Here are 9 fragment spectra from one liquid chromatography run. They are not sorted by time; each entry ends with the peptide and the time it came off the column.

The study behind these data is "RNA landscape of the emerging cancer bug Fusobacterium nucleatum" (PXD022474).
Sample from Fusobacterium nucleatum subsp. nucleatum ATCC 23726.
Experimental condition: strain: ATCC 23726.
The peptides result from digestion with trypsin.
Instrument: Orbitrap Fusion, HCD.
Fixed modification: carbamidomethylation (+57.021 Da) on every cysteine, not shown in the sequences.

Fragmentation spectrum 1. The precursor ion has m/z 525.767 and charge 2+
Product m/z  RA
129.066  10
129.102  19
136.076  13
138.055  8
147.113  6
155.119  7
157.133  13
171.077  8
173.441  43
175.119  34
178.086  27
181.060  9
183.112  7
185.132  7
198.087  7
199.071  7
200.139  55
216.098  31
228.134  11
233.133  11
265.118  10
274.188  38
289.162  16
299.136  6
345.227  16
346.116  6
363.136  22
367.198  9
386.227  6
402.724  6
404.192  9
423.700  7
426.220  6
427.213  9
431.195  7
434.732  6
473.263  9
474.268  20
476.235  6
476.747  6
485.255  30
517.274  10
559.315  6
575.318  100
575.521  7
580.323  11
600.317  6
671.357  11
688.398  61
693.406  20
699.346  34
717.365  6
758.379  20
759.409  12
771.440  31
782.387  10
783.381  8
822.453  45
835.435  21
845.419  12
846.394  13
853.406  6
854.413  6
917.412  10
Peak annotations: 175.12 y1, 274.19 y2, 345.23 y3, 474.27 y4, 575.32 y5, 688.40 y6, 835.44 y7, 216.10 b2, 363.14 b3, 771.44 y7-CH4SO, 198.09 b2-H2O, 199.07 b2-NH3, 299.14 b3-CH4SO
Best hit: TNM[Oxidation]ITEAVR, 99%
Retention time: 21.1 min

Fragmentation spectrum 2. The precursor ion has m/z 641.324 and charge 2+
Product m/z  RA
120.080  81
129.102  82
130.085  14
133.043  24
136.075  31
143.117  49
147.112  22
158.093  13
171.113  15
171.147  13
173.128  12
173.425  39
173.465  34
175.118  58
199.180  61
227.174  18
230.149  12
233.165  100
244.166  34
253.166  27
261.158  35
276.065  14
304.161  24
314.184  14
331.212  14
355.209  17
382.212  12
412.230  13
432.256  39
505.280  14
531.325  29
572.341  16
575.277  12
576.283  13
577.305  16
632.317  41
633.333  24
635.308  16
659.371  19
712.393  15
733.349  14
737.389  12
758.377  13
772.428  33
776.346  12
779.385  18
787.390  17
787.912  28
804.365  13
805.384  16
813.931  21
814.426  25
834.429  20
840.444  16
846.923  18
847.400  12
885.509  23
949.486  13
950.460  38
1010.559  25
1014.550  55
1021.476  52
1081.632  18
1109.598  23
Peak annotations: 147.11 y1, 355.21 y3, 412.23 y4, 632.32 y6, 779.39 y7, 950.46 y9, 1021.48 y10, 261.16 b2, 129.10 y1-H2O, 130.09 y1-NH3, 314.18 b3-H2O, 233.17 a2, 120.08 immonium F, 136.08 immonium Y
Best hit: FLAGNFGYGHAK, 99%
Retention time: 25.2 min

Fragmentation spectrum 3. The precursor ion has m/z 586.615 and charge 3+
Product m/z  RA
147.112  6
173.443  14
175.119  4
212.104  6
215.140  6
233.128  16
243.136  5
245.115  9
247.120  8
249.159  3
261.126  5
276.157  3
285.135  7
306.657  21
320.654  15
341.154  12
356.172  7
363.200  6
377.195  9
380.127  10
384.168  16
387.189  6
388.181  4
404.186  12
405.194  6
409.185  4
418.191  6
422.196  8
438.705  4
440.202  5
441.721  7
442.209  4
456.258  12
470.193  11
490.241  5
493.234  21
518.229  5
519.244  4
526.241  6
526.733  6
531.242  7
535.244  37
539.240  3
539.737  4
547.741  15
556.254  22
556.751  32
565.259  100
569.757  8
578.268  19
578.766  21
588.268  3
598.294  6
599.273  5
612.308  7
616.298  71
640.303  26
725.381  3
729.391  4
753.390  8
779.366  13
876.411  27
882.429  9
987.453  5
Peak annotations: 147.11 y1, 276.16 y2, 405.19 y3, 519.24 y4, 616.30 y5, 779.37 y6, 876.41 y7, 438.71 y7 2+, 285.14 b2, 422.20 b3, 493.23 b4, 247.12 b4 2+, 640.30 b5, 320.65 b5 2+, 753.39 b6, 377.20 b6 2+, 882.43 b7, 441.72 b7 2+, 490.24 b8 2+, 387.19 y3-H2O, 598.29 y5-H2O, 599.27 y5-NH3, 987.45 y8-H2O, 404.19 b3-H2O, 612.31 a5, 356.17 internal-FHA, 470.19 internal-PNEE
Best hit: HFHAFLEPYPNEEK, 99%
Retention time: 25.4 min

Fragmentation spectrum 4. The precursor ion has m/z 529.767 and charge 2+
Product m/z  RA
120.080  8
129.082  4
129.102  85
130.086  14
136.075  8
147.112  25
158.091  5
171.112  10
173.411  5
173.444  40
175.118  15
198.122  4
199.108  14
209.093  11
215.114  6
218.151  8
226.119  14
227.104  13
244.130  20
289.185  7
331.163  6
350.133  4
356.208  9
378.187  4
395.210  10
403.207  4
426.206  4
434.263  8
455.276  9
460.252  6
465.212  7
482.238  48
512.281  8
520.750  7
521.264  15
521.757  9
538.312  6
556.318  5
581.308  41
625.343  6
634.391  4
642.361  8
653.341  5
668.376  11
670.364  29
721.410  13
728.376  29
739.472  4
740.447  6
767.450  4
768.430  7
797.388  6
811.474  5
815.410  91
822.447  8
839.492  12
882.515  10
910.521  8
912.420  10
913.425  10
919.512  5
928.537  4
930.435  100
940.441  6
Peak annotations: 175.12 y1, 395.21 y3, 482.24 y4, 581.31 y5, 728.38 y6, 815.41 y7, 930.44 y8, 244.13 b2, 331.16 b3, 158.09 y1-NH3, 215.11 y2-NH3, 465.21 y4-NH3, 912.42 y8-H2O, 226.12 b2-H2O, 227.10 b2-NH3, 120.08 immonium F, 136.08 immonium Y, 913.43 y8-H2O isotope
Best hit: KDSFVSYGR, 99%
Retention time: 21.1 min

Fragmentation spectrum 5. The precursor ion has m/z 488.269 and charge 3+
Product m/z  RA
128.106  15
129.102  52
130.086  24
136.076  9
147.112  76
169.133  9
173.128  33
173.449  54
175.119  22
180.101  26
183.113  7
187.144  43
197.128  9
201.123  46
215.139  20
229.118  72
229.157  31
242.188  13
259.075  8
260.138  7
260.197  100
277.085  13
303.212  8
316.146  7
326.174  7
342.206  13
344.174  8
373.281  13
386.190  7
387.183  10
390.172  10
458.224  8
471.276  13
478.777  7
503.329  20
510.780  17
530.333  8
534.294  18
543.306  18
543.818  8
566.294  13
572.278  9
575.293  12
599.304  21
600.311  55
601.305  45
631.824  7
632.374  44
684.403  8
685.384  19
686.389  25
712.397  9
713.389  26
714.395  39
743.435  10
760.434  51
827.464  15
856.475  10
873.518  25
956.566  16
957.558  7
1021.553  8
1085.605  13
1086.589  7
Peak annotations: 175.12 y1, 303.21 y2, 503.33 y4, 632.37 y5, 760.43 y6, 873.52 y7, 510.78 y8 2+, 575.29 y9 2+, 201.12 b2, 856.48 y7-NH3, 478.78 y8-CH4SO 2+, 566.29 y9-H2O 2+, 183.11 b2-H2O, 572.28 b5-H2O, 173.13 a2, 390.17 internal-IEM[Oxidation], 458.22 internal-IQES
Best hit: VTIEM[Oxidation]IQESLKR, 99%
Retention time: 27.6 min

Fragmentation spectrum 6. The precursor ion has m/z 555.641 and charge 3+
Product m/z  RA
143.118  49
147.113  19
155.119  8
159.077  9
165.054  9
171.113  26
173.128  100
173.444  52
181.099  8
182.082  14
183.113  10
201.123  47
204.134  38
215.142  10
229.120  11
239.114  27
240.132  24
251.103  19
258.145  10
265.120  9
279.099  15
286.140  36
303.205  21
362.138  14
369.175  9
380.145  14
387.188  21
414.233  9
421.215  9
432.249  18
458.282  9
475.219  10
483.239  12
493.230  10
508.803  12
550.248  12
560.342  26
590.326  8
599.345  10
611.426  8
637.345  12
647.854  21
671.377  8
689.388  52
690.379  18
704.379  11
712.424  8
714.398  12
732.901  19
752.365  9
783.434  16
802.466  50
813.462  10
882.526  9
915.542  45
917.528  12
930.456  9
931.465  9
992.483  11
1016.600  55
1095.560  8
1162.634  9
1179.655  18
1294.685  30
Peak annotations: 147.11 y1, 204.13 y2, 303.21 y3, 432.25 y4, 560.34 y5, 689.39 y6, 802.47 y7, 915.54 y8, 458.28 y8 2+, 1016.60 y9, 508.80 y9 2+, 1179.66 y10, 590.33 y10 2+, 1294.69 y11, 647.85 y11 2+, 704.38 y12 2+, 732.90 y13 2+, 783.43 y14 2+, 201.12 b2, 258.15 b3, 414.23 y4-H2O, 671.38 y6-H2O, 1162.63 y10-NH3, 183.11 b2-H2O, 240.13 b3-H2O, 173.13 a2, 143.12 internal-GI-CO, 159.08 internal-TG, 171.11 internal-GI, 229.12 internal-ID, 251.10 internal-DY-CO, 265.12 internal-YT, 279.10 internal-DY, 286.14 internal-GID, 362.14 internal-DYT-H2O, 369.18 internal-EKE-H2O, 380.15 internal-DYT, 387.19 internal-EKE, 493.23 internal-IDYT
Best hit: VTGIDYTLIEKEVGK, 99%
Retention time: 30.1 min

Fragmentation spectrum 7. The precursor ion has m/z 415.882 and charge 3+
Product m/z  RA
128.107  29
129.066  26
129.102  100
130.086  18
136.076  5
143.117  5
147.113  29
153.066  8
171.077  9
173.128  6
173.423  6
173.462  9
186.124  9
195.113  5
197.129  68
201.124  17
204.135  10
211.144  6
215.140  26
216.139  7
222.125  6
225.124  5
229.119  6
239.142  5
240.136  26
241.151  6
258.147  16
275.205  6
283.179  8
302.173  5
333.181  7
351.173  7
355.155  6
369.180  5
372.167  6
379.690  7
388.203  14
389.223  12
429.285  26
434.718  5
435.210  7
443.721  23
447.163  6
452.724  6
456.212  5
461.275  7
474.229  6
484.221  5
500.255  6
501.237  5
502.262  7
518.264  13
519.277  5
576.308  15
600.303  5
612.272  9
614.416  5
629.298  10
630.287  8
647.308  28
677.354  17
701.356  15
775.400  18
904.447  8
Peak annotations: 147.11 y1, 389.22 y3, 195.11 y3 2+, 518.26 y4, 647.31 y5, 775.40 y6, 388.20 y6 2+, 904.45 y7, 452.72 y7 2+, 502.26 y8 2+, 129.10 y1-H2O, 130.09 y1-NH3, 258.15 y2-NH3, 500.26 y4-H2O, 501.24 y4-NH3, 629.30 y5-H2O, 630.29 y5-NH3, 379.69 y6-NH3 2+, 443.72 y7-H2O 2+, 225.12 b2-H2O, 215.14 a2
Best hit: EIVEKEENQK, 99%
Retention time: 15.4 min

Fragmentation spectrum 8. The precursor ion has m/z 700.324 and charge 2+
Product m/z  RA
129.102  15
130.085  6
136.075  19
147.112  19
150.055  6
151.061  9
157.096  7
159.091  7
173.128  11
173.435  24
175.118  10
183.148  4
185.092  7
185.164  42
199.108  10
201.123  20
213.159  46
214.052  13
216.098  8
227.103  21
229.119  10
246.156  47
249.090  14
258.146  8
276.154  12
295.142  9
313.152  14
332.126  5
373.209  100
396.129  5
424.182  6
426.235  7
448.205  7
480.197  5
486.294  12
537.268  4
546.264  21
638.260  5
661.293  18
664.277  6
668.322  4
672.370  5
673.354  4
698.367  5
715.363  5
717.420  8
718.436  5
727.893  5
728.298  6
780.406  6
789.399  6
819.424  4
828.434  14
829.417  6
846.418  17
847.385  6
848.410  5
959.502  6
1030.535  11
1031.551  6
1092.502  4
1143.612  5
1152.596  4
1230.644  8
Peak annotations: 147.11 y1, 276.15 y2, 373.21 y3, 486.29 y4, 672.37 y5, 819.42 y6, 249.09 b2, 396.13 b3, 129.10 y1-H2O, 130.09 y1-NH3, 258.15 y2-H2O, 185.09 b2-CH4SO, 332.13 b3-CH4SO, 664.28 b6-CH4SO, 668.32 parent-CH4SO 2+, 159.09 immonium W
Best hit: TM[Oxidation]M[Oxidation]ANFWIPEK, 99%
Retention time: 29.7 min

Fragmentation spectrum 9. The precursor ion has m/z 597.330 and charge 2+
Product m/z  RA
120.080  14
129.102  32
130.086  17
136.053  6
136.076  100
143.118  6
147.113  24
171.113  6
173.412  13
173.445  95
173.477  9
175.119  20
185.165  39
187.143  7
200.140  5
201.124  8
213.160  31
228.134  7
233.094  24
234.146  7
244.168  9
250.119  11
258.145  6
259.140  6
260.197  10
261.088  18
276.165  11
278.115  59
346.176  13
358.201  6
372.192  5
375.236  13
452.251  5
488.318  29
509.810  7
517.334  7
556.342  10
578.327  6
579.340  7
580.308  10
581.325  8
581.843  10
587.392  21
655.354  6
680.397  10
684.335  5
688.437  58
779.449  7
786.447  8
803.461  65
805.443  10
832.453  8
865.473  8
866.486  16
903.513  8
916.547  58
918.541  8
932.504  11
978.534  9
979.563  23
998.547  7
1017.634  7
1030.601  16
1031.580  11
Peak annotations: 175.12 y1, 276.17 y2, 375.24 y3, 488.32 y4, 587.39 y5, 688.44 y6, 803.46 y7, 916.55 y8, 1030.60 y9, 278.12 b2, 259.14 y2-NH3, 786.45 y7-NH3, 261.09 b2-NH3, 250.12 a2, 185.17 internal-VL-CO, 200.14 internal-NL-CO, 201.12 internal-TV, 213.16 internal-VL, 228.13 internal-NL, 136.08 immonium Y
Best hit: YNLDTVLVTR, 99%
Retention time: 30.2 min